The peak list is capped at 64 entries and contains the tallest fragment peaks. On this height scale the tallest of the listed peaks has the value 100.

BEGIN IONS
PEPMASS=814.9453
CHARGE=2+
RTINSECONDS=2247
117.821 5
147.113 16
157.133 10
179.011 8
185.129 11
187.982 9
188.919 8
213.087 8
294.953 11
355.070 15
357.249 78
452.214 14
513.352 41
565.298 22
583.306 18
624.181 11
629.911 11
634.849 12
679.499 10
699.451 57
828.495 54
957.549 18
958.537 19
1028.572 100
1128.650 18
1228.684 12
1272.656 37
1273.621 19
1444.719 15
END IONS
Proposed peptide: ALSETVAEQ[Deamidated]SVRPLK
Certainty: 0.99
PTMs: deamidation on Q9; Elemental formula: C70H121N19O25; Mass error: -1.3 ppm; Taxon: Homo sapiens; Observed mass: 1627.876 Da; Stretches of unproven order: A1-L2, S3-E4, T5-V6, A7-E8, S10-V11, P13-L14
Assignments: 147.113: y1, 157.133: a2, 185.129: b2, 357.249: y3, 513.352: y4, 583.306: b6-H2O, 699.451: y6, 828.495: y7, 1028.572: y9, 1228.684: y11

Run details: The analysed material came from Homo sapiens. Digested with trypsin. Dissociation method: HCD.